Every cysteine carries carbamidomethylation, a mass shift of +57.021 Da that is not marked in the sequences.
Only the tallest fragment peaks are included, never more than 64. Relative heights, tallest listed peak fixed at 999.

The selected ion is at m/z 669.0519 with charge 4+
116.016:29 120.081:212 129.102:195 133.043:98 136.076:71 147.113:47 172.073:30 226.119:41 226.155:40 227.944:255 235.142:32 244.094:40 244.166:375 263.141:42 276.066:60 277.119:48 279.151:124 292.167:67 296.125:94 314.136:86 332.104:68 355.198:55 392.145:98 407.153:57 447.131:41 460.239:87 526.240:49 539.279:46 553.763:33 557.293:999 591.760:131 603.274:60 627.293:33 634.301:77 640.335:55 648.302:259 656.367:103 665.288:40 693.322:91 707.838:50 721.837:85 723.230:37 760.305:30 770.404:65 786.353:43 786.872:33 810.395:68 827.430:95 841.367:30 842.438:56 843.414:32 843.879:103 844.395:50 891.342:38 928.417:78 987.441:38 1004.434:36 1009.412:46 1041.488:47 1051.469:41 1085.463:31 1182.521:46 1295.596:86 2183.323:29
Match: YKDSAQKDDMIFEDCGNVPSEPK
Conf.: firm
Other contenders: none found
Modifications: only the fixed ones | Calculated mass: 2672.1734 Da | Mass error: +1.9 ppm | Intensity explained: 76% | Backbone bonds with an ion: 15 of 22 | From protein: Sodium/potassium-transporting ATPase subunit beta-1 (Atp1b1, P14094) | Neutral mass: 2672.178 Da | Order not fixed by the main ion series: Y1-K2, D3-Q6, K7-D9, S20-E21
Fragment ions: 147.11 -> y1; 244.17 -> y2; 460.24 -> y4; 557.29 -> y5; 279.15 -> y5++; 656.37 -> y6; 770.40 -> y7; 827.43 -> y8; 292.17 -> b2; 693.32 -> b6; 1051.47 -> b9; 526.24 -> b9++; 1182.52 -> b10; 591.76 -> b10++; 1295.60 -> b11; 648.30 -> b11++; 721.84 -> b12++; 786.35 -> b13++; 843.88 -> b14++; 1009.41 -> b17++; 129.10 -> y1-H2O; 226.16 -> y2-H2O; 355.20 -> y3-H2O; 539.28 -> y5-H2O; 810.40 -> y8-NH3; 1085.46 -> y10-NH3; 172.07 -> int GN; 276.07 -> int DC; 277.12 -> int FE; 296.13 -> int PSE-H2O; 314.14 -> int PSE; 332.10 -> int CGN; 392.15 -> int FED; 447.13 -> int DCGN; 120.08 -> imm F; 133.04 -> imm C(cam); 136.08 -> imm Y

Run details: Species listed for the study: Mus musculus and Heterocephalus glaber. The sample: extract: in-gel tryptic digest. Peptides were produced with trypsin as the protease. These are HCD spectra acquired on Orbitrap Exploris 480.